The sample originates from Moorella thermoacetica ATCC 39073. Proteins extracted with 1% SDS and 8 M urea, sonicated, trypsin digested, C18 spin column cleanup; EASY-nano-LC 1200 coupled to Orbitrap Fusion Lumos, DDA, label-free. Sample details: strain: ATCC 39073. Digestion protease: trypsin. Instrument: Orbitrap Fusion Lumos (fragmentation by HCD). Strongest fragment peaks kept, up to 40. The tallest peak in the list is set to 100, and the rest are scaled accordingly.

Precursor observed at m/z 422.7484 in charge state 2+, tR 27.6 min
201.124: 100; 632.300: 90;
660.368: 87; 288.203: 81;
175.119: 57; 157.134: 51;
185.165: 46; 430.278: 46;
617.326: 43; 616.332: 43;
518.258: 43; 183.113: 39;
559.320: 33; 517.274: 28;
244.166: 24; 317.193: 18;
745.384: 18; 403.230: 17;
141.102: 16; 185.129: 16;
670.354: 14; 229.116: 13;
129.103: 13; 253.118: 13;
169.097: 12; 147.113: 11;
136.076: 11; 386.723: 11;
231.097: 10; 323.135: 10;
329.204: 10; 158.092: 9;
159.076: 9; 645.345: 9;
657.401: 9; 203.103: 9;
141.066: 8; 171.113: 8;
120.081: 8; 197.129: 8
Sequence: ALTELAAR - 99%
Mods: none
Monoisotopic mass: 843.4814 Da
Precursor error: +1.0 ppm
Explained intensity: 29%
Bond coverage: 5 of 7
Neutral mass: 843.482 Da
Specificity: one end was not made by the enzyme
Stretches of unproven order: A1-L2
Interpreted peaks:
- 175.119: y1
- 317.193: y3
- 430.278: y4
- 559.320: y5
- 660.368: y6
- 185.129: b2
- 158.092: y1-NH3
- 157.134: a2